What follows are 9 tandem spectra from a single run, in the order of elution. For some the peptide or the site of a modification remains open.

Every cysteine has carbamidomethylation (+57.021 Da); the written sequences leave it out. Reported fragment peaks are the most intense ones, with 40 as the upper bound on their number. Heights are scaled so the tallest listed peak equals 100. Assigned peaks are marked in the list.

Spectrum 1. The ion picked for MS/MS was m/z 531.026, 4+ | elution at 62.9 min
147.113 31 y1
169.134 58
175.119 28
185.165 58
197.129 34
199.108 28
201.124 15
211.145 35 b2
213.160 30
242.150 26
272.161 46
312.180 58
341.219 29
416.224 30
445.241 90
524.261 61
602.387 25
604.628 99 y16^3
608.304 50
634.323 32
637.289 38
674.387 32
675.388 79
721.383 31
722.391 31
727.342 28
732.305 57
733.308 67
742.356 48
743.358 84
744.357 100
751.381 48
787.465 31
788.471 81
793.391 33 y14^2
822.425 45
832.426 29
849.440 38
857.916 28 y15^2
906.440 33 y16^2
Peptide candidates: {"LPVPEAGSHEEETELVKEK": "90%"}
Elemental formula: C92H149N23O34; Share of listed intensity explained: 14%; Backbone bonds with an ion: 5 of 18; Protein's organism: Mus musculus

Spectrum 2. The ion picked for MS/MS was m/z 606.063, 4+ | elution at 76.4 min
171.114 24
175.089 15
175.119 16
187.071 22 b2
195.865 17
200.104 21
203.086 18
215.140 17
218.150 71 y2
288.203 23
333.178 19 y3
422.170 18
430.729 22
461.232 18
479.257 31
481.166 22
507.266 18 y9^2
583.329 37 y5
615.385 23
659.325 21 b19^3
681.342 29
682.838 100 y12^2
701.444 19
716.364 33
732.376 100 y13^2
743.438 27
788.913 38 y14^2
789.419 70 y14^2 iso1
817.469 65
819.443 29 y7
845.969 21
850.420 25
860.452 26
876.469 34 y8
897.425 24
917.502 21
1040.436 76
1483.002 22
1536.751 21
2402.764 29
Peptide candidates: {"ADAQGSTTLLVSYTHGHVHLDAK": "99%"}
Elemental formula: C105H165N31O35; Share of listed intensity explained: 44%; Backbone bonds with an ion: 11 of 22; Protein's organism: Mus musculus

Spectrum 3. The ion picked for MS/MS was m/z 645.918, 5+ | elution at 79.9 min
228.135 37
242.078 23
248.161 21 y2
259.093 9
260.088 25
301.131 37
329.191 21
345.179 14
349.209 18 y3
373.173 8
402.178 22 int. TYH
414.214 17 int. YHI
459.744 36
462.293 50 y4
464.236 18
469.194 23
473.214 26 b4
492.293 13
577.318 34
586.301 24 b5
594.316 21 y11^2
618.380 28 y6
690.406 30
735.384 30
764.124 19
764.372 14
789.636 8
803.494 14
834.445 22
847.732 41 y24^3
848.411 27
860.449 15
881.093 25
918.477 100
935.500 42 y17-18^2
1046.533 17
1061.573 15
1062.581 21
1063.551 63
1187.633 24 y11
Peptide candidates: {"ATYHIVGGDDGDHFTITTHPETNQGVLTTK": "90%"}
Elemental formula: C140H213N39O49; Share of listed intensity explained: 32%; Backbone bonds with an ion: 8 of 29; Protein's organism: Mus musculus
Apparently also in the isolation window: VQQTVQDLFGR (2+), giving 228.14 -> b2; 492.29 -> y4; 735.38 -> y6; 834.45 -> y7; 1063.55 -> y9

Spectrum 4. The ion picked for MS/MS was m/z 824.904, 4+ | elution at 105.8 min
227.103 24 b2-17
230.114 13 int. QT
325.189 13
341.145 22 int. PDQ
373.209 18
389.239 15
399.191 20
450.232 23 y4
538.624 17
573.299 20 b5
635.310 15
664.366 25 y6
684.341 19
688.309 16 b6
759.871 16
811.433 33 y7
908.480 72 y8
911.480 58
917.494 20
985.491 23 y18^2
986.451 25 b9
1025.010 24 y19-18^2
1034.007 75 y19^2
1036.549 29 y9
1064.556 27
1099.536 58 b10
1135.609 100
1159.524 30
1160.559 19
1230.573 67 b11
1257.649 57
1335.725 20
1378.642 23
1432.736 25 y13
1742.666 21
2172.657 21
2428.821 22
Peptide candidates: {"DKESLDPSNLMPPPNQTPSPDQPFTLSTSR": "90%"}
Elemental formula: C141H222N38O51S; Share of listed intensity explained: 51%; Backbone bonds with an ion: 12 of 29; Protein's organism: Mus musculus

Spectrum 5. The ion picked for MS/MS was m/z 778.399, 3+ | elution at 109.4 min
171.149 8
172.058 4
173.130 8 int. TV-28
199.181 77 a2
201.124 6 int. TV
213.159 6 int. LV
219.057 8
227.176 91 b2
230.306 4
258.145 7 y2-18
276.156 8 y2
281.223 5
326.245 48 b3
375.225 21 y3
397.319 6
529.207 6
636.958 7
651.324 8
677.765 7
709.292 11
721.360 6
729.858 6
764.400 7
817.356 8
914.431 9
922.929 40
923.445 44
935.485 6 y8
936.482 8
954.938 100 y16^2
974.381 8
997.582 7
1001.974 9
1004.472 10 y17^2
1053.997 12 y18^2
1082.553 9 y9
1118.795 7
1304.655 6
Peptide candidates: {"LLVVPM[+15.9949]DGSHWFTMQTVVEK": "85%", "LLVVPMDGSHWFTM[+15.9949]QTVVEK": "5%"}
The fragments leave the site open.
Elemental formula: C106H165N25O30S2; Share of listed intensity explained: 63%; Backbone bonds with an ion: 7 of 19

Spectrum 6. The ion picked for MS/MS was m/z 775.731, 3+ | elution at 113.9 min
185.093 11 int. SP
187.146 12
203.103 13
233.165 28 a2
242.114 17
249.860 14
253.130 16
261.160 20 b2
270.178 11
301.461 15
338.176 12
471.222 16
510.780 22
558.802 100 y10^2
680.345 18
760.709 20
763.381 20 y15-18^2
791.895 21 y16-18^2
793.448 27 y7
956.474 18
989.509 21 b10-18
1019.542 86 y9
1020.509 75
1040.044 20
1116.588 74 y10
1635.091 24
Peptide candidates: {"IFYSITGPGADSPPEGVFTIEK": "60%"}

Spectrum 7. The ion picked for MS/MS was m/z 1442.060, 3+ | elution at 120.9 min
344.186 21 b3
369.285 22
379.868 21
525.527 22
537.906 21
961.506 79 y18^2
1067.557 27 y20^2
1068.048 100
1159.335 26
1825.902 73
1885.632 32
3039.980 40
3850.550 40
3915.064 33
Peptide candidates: {"ITELSMPSDQYELQLQNSIPDPQGDPARPVAILTQDTSR": "60%"}

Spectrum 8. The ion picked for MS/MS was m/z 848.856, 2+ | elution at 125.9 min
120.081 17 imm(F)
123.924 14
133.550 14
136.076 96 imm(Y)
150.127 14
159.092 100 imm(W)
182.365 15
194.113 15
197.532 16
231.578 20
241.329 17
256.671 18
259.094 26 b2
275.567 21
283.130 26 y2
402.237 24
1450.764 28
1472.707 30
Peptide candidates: {"EEMSNANFGFTWYT": "60%"}

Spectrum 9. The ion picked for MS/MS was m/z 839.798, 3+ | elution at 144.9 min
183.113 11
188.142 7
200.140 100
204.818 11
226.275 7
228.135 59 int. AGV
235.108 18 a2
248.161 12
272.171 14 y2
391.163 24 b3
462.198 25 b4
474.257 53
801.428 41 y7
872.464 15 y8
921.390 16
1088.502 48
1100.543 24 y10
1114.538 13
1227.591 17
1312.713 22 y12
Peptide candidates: {"DFQALGLPLHLLVNNAGVMLEPR": "90%"}
Elemental formula: C114H185N31O31S; Share of listed intensity explained: 45%; Backbone bonds with an ion: 7 of 22; Protein's organism: Mus musculus

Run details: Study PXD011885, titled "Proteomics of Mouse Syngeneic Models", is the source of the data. Sampled organism(s): Mus musculus. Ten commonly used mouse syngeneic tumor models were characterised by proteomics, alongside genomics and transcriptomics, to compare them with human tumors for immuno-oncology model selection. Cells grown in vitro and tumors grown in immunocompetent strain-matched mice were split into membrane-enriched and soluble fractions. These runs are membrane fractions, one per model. Lysis in 100 mM sodium carbonate; 20,000 g pellet as membrane fraction solubilised in RIPA; FASP digestion with trypsin/LysC; nano-LC C18 EASY-Spray column on Q Exactive, label-free (LFQ). Conditions of this sample: strain: RENCA; tumor type: renal cancer; extract: membrane-enriched fraction. Proteins were subjected to digestion with trypsin. Instrument: Q Exactive (fragmentation by HCD).